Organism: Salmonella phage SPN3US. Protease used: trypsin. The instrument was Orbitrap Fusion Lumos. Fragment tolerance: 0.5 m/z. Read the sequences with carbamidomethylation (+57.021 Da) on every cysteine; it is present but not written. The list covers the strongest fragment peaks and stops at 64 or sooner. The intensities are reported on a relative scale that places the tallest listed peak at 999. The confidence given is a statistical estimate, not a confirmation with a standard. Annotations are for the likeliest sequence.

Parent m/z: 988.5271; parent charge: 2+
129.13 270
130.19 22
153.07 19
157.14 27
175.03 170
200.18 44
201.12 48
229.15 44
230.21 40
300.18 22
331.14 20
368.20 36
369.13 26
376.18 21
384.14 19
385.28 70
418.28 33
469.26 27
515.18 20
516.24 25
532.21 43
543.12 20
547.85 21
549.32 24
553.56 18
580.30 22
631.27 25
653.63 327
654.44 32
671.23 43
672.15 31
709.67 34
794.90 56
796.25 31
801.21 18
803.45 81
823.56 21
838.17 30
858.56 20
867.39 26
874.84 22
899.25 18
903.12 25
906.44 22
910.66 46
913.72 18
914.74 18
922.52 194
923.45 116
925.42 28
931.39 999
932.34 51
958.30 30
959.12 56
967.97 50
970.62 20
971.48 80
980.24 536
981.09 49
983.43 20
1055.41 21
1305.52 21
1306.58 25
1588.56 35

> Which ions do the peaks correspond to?
y1 +R = 175.03, y3 +PL = 385.28, y4 +F = 532.21, y5 +V = 631.27, y8 +PGH = 922.52, y11^2 +LNR = 653.63, y17^2 = 931.39, b5 = 469.26, b7 +SD = 671.23, y1-18 = 157.14, y3-17 = 368.20, y8 isotope = 923.45

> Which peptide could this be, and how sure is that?
DGAKPSDLNRPGHVFPLR [0.99]